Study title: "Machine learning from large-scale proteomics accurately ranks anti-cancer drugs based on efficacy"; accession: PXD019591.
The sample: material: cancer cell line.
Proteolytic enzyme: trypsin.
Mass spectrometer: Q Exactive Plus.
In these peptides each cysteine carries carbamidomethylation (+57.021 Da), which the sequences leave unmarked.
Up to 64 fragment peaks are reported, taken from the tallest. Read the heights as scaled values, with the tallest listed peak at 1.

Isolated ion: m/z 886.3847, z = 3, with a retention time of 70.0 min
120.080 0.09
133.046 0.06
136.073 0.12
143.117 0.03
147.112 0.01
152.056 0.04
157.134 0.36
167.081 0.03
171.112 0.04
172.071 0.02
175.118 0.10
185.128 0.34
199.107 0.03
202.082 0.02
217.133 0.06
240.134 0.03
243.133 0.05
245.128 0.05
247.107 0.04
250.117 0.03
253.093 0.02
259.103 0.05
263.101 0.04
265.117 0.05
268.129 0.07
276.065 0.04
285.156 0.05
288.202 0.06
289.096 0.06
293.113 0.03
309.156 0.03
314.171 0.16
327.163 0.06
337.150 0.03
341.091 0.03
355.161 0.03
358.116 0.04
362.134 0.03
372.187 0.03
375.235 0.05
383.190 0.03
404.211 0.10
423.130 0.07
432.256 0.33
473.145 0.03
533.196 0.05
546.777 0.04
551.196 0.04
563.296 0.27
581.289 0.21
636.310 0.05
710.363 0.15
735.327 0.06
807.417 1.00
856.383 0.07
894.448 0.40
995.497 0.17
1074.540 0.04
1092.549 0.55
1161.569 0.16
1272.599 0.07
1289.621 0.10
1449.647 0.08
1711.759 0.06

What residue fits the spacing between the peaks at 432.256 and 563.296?
The spacing comes out at 131.040. That corresponds to methionine (M), residue mass 131.040.

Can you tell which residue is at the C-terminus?
R (arginine).

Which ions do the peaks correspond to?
{"y1": 175.118, "y2": 288.202, "y3": 375.235, "y4": 432.256, "y5": 563.296, "y6": 710.363, "y7": 807.417, "y7 2+": 404.211, "y8": 894.448, "y10": 1092.549, "y10 2+": 546.777, "b2": 185.128, "b3": 314.171, "b7": 735.327, "y10-H2O": 1074.540, "y11-H3PO4": 1161.569, "y11-H3PO4 2+": 581.289, "y12-H3PO4": 1289.621, "y13-H3PO4": 1449.647, "y15-H3PO4": 1711.759, "y15-H3PO4 2+": 856.383, "a2": 157.134, "int(GI-CO)": 143.117, "int(GI)": 171.112, "int(NG)": 172.071, "int(PT)": 199.107, "int(SN)": 202.082, "int(PF-CO)": 217.133, "int(LE)": 243.133, "int(PF)": 245.128, "int(SNG)": 259.103, "int(FD)": 263.101, "int(EY-CO)": 265.117, "int(DC)": 276.065, "int(NGI)": 285.156, "int(CQ)": 289.096, "int(EY)": 293.113, "int(SNGI)": 372.187, "int(PTSP)": 383.190, "int(FDC)": 423.130, "imm. F": 120.080, "imm. Y": 136.073}

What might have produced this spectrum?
{"ALEYSNGIFDCQS[+79.9663]PTSPFMGSLR": "very high"}

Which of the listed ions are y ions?
y1, y2, y3, y4, y5, y6, y7, y8 and y10.